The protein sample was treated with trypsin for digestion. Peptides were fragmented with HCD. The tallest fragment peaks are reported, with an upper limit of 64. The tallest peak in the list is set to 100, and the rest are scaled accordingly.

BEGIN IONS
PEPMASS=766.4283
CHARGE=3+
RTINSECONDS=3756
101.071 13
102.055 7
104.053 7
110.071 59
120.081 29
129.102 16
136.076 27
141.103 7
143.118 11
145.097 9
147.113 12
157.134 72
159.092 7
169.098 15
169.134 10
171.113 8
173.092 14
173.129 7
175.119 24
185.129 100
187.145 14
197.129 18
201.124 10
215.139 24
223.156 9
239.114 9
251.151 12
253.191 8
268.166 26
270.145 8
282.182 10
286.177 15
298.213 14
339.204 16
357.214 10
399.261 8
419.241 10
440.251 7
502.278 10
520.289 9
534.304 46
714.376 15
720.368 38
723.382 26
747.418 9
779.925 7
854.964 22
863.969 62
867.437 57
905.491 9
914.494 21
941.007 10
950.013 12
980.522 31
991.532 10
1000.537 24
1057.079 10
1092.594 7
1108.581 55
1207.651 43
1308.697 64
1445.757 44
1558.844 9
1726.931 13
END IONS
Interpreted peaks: 175.119 (y1); 534.304 (y4); 720.368 (y6); 867.437 (y7); 980.522 (y8); 1108.581 (y9); 1207.651 (y10); 1308.697 (y11); 1445.757 (y12); 723.382 (y12++); 1558.844 (y13); 779.925 (y13++); 1726.931 (y15); 863.969 (y15++); 914.494 (y16++); 950.013 (y17++); 1000.537 (y18++); 1057.079 (y19++); 1092.594 (y20++); 185.129 (b2); 298.213 (b3); 399.261 (b4); 419.241 (y3-H2O); 714.376 (y12-H2O++); 854.964 (y15-H2O++); 905.491 (y16-H2O++); 941.007 (y17-H2O++); 991.532 (y18-H2O++); 157.134 (a2); 141.103 (int PA-CO); 145.097 (int TA-CO); 169.098 (int PA); 169.134 (int PV-CO); 173.092 (int TA); 173.129 (int TV-CO); 187.145 (int LT-CO); 197.129 (int PV); 201.124 (int TV); 215.139 (int LT); 223.156 (int LH-CO); 239.114 (int HT); 251.151 (int LH); 268.166 (int ALT-H2O); 270.145 (int ATP); 282.182 (int PAL); 286.177 (int ALT); 357.214 (int ALTA); 520.289 (int PALHT); 101.071 (imm Q); 102.055 (imm E); 110.071 (imm H); 120.081 (imm F); 136.076 (imm Y)
Interpretation: IALTATPALHTVQIFGEPVYR
Confidence: 99%
Theoretical neutral mass: 2296.2580 Da
Mass error: +2.2 ppm
Intensity explained: 92%
Cleavages seen: 16 of 20
Order not fixed by the main ion series: P7-A8, G16-E17, P18-Y20